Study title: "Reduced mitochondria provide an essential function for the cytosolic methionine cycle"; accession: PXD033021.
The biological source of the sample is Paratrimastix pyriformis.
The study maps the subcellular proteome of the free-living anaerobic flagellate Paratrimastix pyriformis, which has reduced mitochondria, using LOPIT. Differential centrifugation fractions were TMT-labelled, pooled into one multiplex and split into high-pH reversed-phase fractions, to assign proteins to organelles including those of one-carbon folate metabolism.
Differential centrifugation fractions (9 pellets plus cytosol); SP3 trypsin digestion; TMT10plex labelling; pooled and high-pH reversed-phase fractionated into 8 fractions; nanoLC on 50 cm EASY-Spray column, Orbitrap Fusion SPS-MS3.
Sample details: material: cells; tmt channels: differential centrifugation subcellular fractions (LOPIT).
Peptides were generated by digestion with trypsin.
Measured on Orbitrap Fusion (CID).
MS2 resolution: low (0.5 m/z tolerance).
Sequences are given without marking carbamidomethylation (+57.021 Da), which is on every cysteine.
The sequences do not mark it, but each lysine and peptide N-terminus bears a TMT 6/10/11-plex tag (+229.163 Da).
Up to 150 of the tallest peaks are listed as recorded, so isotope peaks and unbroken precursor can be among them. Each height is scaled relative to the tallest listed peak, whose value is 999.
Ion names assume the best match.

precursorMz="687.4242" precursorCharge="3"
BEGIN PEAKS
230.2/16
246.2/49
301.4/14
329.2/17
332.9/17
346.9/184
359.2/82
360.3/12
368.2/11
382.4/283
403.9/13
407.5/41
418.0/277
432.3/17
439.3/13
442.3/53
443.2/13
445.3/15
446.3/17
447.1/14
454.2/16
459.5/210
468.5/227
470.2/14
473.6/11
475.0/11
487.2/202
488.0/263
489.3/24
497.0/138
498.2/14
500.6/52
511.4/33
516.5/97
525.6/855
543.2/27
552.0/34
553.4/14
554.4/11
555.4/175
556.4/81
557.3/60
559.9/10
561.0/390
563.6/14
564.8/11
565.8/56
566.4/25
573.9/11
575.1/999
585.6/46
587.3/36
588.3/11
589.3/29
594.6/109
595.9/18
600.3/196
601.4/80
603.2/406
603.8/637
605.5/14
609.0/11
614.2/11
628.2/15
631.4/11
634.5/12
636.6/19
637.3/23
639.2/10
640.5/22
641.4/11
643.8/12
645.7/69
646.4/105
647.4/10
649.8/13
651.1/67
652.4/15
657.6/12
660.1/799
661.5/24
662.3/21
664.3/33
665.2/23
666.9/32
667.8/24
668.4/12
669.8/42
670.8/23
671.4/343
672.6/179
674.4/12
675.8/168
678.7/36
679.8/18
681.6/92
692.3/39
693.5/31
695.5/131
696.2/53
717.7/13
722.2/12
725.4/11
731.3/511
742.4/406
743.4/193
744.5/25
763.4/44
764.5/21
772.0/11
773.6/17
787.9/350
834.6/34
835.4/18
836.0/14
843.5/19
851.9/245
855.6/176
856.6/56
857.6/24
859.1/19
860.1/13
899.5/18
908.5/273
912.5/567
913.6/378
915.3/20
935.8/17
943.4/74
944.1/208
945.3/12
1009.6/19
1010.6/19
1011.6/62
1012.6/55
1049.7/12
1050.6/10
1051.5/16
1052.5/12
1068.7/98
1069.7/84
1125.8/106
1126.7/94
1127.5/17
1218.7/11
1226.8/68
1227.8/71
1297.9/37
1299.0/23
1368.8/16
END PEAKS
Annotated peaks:
246.2  y2
359.2  y3
487.2  y4
600.3  y5
671.4  y6
742.4  y7
855.6  y8
912.5  y9
1011.6  y10
1068.7  y11
1125.8  y12
1226.8  y13
442.3  b2
555.4  b3
692.3  b4
346.9  b4++
763.4  b5
382.4  b5++
834.6  b6
418.0  b6++
468.5  b7++
497.0  b8++
525.6  b9++
575.1  b10++
603.8  b11++
660.1  b12++
695.5  b13++
731.3  b14++
787.9  b15++
851.9  b16++
908.5  b17++
675.8  y15-H2O++
516.5  b9-H2O++
565.8  b10-H2O++
681.6  parent-H2O+++
360.3  y3 iso1
443.2  b2 iso1
556.4  b3 iso1
601.4  y5 iso1
672.6  y6 iso1
743.4  y7 iso1
764.5  b5 iso1
856.6  y8 iso1
913.6  y9 iso1
1069.7  y11 iso1
1126.7  y12 iso1
Best candidate: VLIHAATGGVGLAALQIAR
P(correct): 99%
Chemical formula: C90[13C]4H163N26[15N]O24
Calculated monoisotopic mass: 2059.2469 Da
Intensity explained: 73%
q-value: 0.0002
Species: Paratrimastix pyriformis
Precursor neutral mass: 2059.251 Da
Order taken from the database: V1-L2, A18-R19